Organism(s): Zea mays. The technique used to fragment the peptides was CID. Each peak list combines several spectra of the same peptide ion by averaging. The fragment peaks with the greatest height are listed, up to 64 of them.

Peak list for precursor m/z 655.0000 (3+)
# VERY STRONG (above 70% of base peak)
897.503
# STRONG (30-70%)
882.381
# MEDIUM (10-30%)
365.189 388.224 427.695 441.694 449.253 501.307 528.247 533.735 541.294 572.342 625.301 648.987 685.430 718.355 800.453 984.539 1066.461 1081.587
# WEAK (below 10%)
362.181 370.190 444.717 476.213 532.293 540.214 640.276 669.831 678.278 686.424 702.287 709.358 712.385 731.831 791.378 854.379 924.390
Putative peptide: LNHYPPC(cam)PSPDLALGVGR (almost certain)
Elemental formula: C87H135N25O25S
Calculated monoisotopic mass: 1961.9782 Da
Explained intensity: 85%
Labelled peaks: 365.189 b(3); 388.224 y(4); 441.694 b(7)++; 449.253 y(9)++; 501.307 y(5); 528.247 b(4); 532.293 y(11)-H2O++; 533.735 b(9)++; 541.294 y(11)++; 572.342 y(6); 625.301 b(5); 648.987 p-H2O+++; 669.831 y(13)++; 685.430 y(7); 686.424 y(7) 13C; 709.358 y(14)-H2O++; 718.355 y(14)++; 731.831 b(13)++; 791.378 y(15)-NH3++; 800.453 y(8); 854.379 a(7); 882.381 b(7); 897.503 y(9); 984.539 y(10); 1066.461 b(9); 1081.587 y(11)